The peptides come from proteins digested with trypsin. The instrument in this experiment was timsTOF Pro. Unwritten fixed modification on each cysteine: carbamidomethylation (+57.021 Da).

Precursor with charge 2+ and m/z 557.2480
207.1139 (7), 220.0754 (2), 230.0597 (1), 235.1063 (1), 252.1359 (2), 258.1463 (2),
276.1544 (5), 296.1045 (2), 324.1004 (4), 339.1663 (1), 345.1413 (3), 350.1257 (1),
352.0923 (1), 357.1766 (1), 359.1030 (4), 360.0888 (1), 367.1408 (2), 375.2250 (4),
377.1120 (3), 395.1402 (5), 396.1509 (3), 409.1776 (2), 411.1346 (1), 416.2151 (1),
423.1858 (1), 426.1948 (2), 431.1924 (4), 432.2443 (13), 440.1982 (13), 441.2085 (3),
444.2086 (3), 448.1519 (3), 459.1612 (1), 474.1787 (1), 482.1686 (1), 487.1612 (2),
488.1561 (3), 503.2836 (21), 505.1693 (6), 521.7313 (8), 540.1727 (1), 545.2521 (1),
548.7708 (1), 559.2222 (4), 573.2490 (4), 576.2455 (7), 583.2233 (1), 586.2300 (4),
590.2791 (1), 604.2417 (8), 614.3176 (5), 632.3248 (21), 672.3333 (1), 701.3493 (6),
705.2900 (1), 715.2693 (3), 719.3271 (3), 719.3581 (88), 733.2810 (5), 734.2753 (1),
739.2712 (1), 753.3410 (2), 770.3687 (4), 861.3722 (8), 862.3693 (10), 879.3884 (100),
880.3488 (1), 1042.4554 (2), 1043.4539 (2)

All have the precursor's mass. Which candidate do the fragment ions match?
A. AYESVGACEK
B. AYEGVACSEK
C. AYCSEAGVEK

Select C (AYCSEAGVEK). For the b and y ions, the match counts are 6 for A, 6 for B and 14 for C.

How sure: 0.99
Assignments:
  207.1139 a2
  235.1063 b2
  258.1463 y2-H2O
  276.1544 y2
  296.1045 int. YC-CO
  324.1004 int. YC
  345.1413 int. SEAG
  357.1766 int. EAGV
  359.1030 int. CSE-H2O
  367.1408 a3
  375.2250 y3
  377.1120 int. CSE
  395.1402 b3
  411.1346 int. YCS
  431.1924 y8-H2O++
  432.2443 y4
  440.1982 y8++
  448.1519 int. CSEA
  482.1686 b4
  503.2836 y5
  521.7313 y9++
  540.1727 int. YCSE
  614.3176 y6-H2O
  632.3248 y6
  701.3493 y7-H2O
  719.3581 y7
  739.2712 b7
  861.3722 y8-H2O
  862.3693 y8-NH3
  879.3884 y8
  1042.4554 y9
  1043.4539 y9 M+1